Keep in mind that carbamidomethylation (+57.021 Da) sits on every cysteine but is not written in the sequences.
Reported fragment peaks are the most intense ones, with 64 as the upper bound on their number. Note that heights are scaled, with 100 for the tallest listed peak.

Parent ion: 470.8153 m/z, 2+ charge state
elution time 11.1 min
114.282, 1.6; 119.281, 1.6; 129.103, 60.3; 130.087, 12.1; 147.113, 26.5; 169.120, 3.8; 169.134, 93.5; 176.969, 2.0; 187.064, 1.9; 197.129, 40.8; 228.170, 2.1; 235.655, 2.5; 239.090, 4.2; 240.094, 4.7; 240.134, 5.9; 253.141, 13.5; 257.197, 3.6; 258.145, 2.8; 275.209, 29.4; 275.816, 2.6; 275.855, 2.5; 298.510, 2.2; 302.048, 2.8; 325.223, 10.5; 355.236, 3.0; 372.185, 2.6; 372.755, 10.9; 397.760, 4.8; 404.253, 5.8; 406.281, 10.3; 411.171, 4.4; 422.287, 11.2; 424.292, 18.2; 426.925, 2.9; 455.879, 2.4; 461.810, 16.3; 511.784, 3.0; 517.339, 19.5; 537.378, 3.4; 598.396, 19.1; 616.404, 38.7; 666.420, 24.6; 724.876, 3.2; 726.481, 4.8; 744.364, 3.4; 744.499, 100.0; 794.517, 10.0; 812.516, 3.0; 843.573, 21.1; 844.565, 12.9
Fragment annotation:
y6 744.499
a2 169.134
y1-H2O 129.103
b2 197.129
y5 616.404
y2 275.209
y1 147.113
b6 666.420
y7 843.573
y4 517.339
y5-H2O 598.396
b4 424.292
parent-H2O^2 461.810
y1-NH3 130.087
y7^2 422.287
y6^2 372.755
b3 325.223
b4-H2O 406.281
b7 794.517
internal EK-H2O 240.134
y3 404.253
b7^2 397.760
y6-H2O 726.481
y2-H2O 257.197
b5 537.378
internal EK 258.145
internal VK 228.170
First choice: PVKVIEKK [very high, 99%]
Modifications: none
Elemental formula: C44H81N11O11
Explained intensity: 87%
Bonds covered: 7 of 7
Protein match: Dehydrogenase/reductase SDR family member 9 (DHRS9, Q9BPW9)
Protein positions: 216-223
Order taken from the database: none

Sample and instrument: Source organism: Homo sapiens. The spectra were recorded with HCD fragmentation.